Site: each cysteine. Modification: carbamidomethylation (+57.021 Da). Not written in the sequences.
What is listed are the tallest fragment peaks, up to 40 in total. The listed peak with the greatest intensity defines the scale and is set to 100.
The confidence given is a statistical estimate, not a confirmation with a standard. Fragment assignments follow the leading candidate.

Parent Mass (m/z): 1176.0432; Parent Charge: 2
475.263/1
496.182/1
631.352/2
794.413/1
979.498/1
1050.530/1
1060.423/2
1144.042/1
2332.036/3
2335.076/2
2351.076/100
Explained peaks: 475.26 (y4), 631.35 (y6), 794.41 (y7), 979.50 (y9), 1050.53 (y10), 496.18 (b4), 1060.42 (b9), 1144.04 (parent-CH4SO++), 2351.08 (parent)
Suggested sequence: M[Oxidation]GYQCTFGVLQAGQYGVAQTR
How sure: 0.90
Mods: oxidation on M1; Molecular formula: C101H155N29O32S2; Calculated mass: 2350.0834 Da; Explained intensity: 95%; Bond coverage: 7 of 20; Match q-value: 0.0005

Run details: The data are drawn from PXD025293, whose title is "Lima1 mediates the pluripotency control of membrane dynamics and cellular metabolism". The sample comes from Mus musculus. Conditions of this sample: treatment: proximity-dependent biotinylation of Lima1 interactors; extract: anti-biotin antibody enrichment of biotinylated peptides. Protease used: trypsin. Measurements were performed with timsTOF Pro as the instrument. Fragments with a clear isotope pattern were recalculated as singly charged ions.